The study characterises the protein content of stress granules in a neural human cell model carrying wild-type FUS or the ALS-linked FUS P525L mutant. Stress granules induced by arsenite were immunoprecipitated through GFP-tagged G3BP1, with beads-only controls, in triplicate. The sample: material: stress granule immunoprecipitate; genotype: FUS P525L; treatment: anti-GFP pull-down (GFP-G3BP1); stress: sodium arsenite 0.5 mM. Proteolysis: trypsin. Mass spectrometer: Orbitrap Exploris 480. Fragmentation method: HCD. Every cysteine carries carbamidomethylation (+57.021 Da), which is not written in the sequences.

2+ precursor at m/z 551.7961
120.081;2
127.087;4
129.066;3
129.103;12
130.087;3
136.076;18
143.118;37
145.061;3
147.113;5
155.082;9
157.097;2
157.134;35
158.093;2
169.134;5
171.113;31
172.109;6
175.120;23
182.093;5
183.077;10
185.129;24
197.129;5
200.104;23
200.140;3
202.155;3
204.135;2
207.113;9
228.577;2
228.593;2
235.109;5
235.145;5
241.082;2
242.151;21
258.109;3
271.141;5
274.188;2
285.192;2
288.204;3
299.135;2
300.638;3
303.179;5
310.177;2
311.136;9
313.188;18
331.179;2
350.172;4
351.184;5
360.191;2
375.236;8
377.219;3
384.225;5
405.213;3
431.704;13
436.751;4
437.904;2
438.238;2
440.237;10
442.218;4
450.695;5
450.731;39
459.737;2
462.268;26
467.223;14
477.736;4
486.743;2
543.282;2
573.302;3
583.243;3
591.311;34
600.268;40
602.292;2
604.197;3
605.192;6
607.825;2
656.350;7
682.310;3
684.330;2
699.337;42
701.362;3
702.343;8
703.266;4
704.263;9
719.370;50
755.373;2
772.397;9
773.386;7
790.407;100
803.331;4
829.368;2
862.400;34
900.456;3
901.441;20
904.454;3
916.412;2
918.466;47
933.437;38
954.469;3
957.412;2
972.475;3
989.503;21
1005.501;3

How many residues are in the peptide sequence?
Length: 10 residues.

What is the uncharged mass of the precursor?
1101.578 Da, the result of (m/z minus 1.00728) times 2.

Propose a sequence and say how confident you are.
LAQAQESSLR - near certain, 99%

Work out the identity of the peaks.
790.407,y7+
719.370,y6+
918.466,y8+
450.731,y8-H2O++
157.134,a2+
591.311,y5+
462.268,y4+
185.129,b2+
200.104,internal AQ
175.120,y1+
989.503,y9+
901.441,y8-NH3+
313.188,b3+
772.397,y7-H2O+
702.343,y6-NH3+
375.236,y3+
773.386,y7-NH3+
172.109,internal AQ-CO
351.184,y6-H2O++
384.225,b4+
271.141,internal AQA
701.362,y6-H2O+
573.302,y5-H2O+
900.456,y8-H2O+
288.204,y2+
972.475,y9-NH3+
258.109,internal QE
459.737,y8++
543.282,parent-NH3++
486.743,y9-NH3++
158.093,y1-NH3+
360.191,y6++
285.192,a3+

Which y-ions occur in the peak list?
y1, y2, y3, y4, y5, y6, y7, y8 and y9.

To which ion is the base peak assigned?
The ion y7+ gives the peak at m/z 790.407; it corresponds to the last 7 residues (AQESSLR), charge 1+.